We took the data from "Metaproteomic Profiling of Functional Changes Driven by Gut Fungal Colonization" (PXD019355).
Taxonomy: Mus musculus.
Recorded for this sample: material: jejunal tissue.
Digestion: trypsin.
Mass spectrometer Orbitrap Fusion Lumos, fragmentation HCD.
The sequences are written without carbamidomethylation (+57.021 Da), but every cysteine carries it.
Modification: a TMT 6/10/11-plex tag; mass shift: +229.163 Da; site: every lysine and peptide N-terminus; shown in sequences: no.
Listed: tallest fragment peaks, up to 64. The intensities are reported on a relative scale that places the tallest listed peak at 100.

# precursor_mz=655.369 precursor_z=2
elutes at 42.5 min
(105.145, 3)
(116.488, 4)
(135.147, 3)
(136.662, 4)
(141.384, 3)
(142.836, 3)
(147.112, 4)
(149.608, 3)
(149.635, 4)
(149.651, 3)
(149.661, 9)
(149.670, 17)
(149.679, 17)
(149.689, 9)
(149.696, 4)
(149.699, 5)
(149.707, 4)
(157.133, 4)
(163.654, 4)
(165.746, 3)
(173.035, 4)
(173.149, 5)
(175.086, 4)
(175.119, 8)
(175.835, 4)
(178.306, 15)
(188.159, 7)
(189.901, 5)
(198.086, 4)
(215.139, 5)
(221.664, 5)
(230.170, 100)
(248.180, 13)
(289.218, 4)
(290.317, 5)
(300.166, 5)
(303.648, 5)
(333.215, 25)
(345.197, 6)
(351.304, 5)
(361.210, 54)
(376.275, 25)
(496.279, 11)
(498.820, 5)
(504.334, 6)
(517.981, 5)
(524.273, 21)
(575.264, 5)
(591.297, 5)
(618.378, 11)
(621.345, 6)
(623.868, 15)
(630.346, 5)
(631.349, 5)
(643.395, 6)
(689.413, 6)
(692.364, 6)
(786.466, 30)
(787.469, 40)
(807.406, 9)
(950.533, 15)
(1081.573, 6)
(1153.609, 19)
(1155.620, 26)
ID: MYPANQK
Reliability: firm
Elemental formula: C53[13C]8H98N12[15N]2O15S | Matched intensity: 43% | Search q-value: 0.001 | From protein: Fructose-1,6-bisphosphatase isozyme 2 (Fbp2, P70695) | Protein's organism: Mus musculus | Measured neutral mass: 1308.723 Da | Specificity: one end was not made by the enzyme
Labelled peaks: 230.170 = intact tag, 333.215 = a1, 361.210 = b1, 376.275 = y1, 496.279 = a2, 504.334 = y2, 524.273 = b2, 618.378 = y3, 689.413 = y4, 692.364 = b4, 786.466 = y5